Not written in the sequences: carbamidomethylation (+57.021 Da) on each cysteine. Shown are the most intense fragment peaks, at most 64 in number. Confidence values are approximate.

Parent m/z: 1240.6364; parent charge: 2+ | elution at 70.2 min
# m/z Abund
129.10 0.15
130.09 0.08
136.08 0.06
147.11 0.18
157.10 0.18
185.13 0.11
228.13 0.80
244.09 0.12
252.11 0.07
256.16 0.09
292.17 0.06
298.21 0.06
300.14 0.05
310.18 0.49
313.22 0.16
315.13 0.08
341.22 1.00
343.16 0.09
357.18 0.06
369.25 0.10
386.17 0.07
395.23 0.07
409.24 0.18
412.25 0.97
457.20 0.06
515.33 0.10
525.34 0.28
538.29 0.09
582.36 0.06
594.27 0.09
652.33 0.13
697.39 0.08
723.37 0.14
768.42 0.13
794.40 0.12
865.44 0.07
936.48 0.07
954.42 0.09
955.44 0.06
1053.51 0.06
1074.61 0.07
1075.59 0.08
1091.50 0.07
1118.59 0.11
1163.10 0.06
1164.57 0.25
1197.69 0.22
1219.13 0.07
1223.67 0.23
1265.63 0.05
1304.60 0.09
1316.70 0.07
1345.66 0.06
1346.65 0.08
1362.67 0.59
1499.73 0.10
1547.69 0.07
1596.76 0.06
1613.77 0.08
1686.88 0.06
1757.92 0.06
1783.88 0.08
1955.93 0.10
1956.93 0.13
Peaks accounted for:
ion	m/z
y1	147.11
y2	310.18
y3	409.24
y4	538.29
y5	652.33
y6	723.37
y7	794.40
y8	865.44
y9	936.48
y11	1164.57
y12	1265.63
y13	1362.67
y14	1499.73
y15	1613.77
y17	1783.88
y19	1955.93
b1	157.10
b2	228.13
b3	341.22
b4	412.25
b5	525.34
b6	582.36
b7	697.39
b8	768.42
b11	1118.59
b13	1316.70
b17	1686.88
y1-NH3	130.09
y2-H2O	292.17
y15-NH3	1596.76
a1	129.10
a3	313.22
internal AI	185.13
internal NE	244.09
internal NH	252.11
internal AIA	256.16
internal IAL	298.21
internal PMA	300.14
internal ANE	315.13
internal NEV	343.16
internal ALGD	357.18
internal AIAL	369.25
internal AANE	386.17
Y immonium	136.08
y19 iso1	1956.93
Candidates, best first:
1. [+43.0058]-LAIALGDAVNHPTPMAAAANEVYK: firm
Modified residues: carbamylation on the N-terminus; Theoretical neutral mass: 2479.2529 Da; Share of listed intensity explained: 83%; Bond coverage: 22 of 23; Taxon: Homo sapiens; Measured neutral mass: 2479.258 Da; Order not shown by the fragments: P14-M15

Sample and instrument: Sample: Homo sapiens. Digest: trypsin. Ion dissociation was performed by HCD.